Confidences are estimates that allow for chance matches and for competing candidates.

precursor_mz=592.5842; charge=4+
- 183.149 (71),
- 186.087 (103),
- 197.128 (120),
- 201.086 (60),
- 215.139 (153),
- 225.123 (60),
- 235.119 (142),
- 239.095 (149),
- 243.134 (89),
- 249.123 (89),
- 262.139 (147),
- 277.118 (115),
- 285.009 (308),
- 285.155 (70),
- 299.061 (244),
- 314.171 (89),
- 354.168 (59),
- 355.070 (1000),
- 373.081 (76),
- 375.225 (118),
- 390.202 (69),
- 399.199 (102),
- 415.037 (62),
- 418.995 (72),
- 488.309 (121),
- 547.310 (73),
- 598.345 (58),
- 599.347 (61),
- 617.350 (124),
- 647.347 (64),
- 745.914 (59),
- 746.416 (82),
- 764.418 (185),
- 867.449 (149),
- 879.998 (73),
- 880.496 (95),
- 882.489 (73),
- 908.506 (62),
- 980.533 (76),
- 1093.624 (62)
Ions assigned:
mz,ion
262.14,y2 +DK
375.23,y3 +L
488.31,y4 +L
617.35,y5 +E
764.42,y6 +F
880.00,y15 2+
285.16,b3 +VGQ
399.20,b4 +N
745.91,b14 2+
390.20,int(LFE)
598.35,int(PHIHI)
746.42,b14 2+ 13C
880.50,y15 2+ 13C
Plausible peptides: {"VGQNPLPHIHIGLNLFELLDK": "90%"}
Mods: none
Calculated monoisotopic mass: 2366.3111 Da
Precursor neutral mass: 2366.308 Da
Residues the ladder does not order: V1-Q3, P5-L6, P7-N14, D20-K21

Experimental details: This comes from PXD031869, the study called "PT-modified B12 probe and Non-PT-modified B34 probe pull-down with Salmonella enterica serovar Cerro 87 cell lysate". Origin (species): Salmonella enterica subsp. enterica serovar Cerro. Pull-down of proteins from Salmonella enterica serovar Cerro 87 lysate using biotinylated DNA probes with or without phosphorothioate (PT) modification. The design compares proteins bound to the PT-modified probe (B12) with those bound to the non-PT probe (B34), which has the same sequence. Experimental condition: strain: Cerro 87; material: cell lysate pull-down; medium: LB; treatment: PT-modified DNA probe B12 pull-down. Protein cleavage by trypsin. Acquisition instrument: Q Exactive.